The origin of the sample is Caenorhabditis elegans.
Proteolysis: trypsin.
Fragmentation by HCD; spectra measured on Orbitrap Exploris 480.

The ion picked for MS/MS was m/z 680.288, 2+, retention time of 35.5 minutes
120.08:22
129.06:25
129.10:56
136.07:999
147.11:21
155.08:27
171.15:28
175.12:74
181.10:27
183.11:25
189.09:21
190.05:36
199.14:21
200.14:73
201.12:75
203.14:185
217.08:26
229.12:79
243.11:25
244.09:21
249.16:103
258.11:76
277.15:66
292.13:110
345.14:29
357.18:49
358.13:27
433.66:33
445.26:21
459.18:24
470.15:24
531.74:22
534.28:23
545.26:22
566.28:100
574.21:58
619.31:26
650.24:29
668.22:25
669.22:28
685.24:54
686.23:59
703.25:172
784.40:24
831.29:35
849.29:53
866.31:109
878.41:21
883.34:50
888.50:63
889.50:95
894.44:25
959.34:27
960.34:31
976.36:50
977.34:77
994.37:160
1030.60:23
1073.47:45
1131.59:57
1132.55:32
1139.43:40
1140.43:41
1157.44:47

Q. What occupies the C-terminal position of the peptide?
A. Alanine, i.e. A.

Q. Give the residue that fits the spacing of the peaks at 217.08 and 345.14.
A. Gap: 128.06 | Match: glutamine (Q) | Residue mass: 128.06

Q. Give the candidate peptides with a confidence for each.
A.
#1 TDQNDEYQYLA: 0.99

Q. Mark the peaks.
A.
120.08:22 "none"
129.06:25 "none"
129.10:56 "none"
136.07:999 "imm Y"
147.11:21 "none"
155.08:27 "none"
171.15:28 "none"
175.12:74 "none"
181.10:27 "none"
183.11:25 "none"
189.09:21 "a2+"
190.05:36 "none"
199.14:21 "none"
200.14:73 "none"
201.12:75 "none"
203.14:185 "y2+"
217.08:26 "b2+"
229.12:79 "none"
243.11:25 "int. QN"
244.09:21 "none"
249.16:103 "int. YL-CO"
258.11:76 "none"
277.15:66 "int. YL"
292.13:110 "int. YQ"
345.14:29 "b3+"
357.18:49 "none"
358.13:27 "int. DQN"
433.66:33 "none"
445.26:21 "none"
459.18:24 "b4+"
470.15:24 "none"
531.74:22 "none"
534.28:23 "none"
545.26:22 "none"
566.28:100 "none"
574.21:58 "b5+"
619.31:26 "none"
650.24:29 "none"
668.22:25 "none"
669.22:28 "none"
685.24:54 "b6-H2O+"
686.23:59 "b6-NH3+"
703.25:172 "b6+"
784.40:24 "none"
831.29:35 "none"
849.29:53 "b7-NH3+"
866.31:109 "b7+"
878.41:21 "none"
883.34:50 "none"
888.50:63 "none"
889.50:95 "none"
894.44:25 "none"
959.34:27 "none"
960.34:31 "none"
976.36:50 "b8-H2O+"
977.34:77 "b8-NH3+"
994.37:160 "b8+"
1030.60:23 "none"
1073.47:45 "none"
1131.59:57 "none"
1132.55:32 "none"
1139.43:40 "b9-H2O+"
1140.43:41 "b9-H2O+ iso1"
1157.44:47 "b9+"

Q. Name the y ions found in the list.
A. y2.

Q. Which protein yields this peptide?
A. Cullin-2 (cul-2, Q17390), residues 781 to 791.

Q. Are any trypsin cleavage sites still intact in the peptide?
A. Zero.

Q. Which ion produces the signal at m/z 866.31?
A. The peak at m/z 866.31 is b7+: the first 7 residues (TDQNDEY), charge 1+.